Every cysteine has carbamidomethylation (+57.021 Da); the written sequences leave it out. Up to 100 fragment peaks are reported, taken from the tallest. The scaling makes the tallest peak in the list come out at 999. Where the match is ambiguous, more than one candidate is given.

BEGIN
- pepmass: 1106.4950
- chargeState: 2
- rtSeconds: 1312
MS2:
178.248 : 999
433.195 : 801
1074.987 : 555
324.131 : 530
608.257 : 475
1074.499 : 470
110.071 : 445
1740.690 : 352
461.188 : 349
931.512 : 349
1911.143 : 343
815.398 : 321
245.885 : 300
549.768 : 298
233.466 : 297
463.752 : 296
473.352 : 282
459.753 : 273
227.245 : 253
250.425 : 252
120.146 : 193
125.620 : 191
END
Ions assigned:
mz,ion
324.131,b3 +GEH
461.188,b4 +H
608.257,b5 +F
433.195,a4
1074.499,precursor-CH4SO^2
110.071,imm(H)
Match: GEHHFSQSMNNHYM[Oxidation]HVIK (30%); alternatively GEHHFSQSM[Oxidation]NNHYMHVIK (30%); alternatively something else (40%)
The fragments leave the site open.

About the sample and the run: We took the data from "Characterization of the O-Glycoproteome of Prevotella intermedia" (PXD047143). This sample is of Prevotella intermedia ATCC 25611 = DSM 20706 origin. The sample: strain: ATCC 25611. The proteins were cleaved with trypsin. Mass spectrometer used: Orbitrap Fusion Lumos.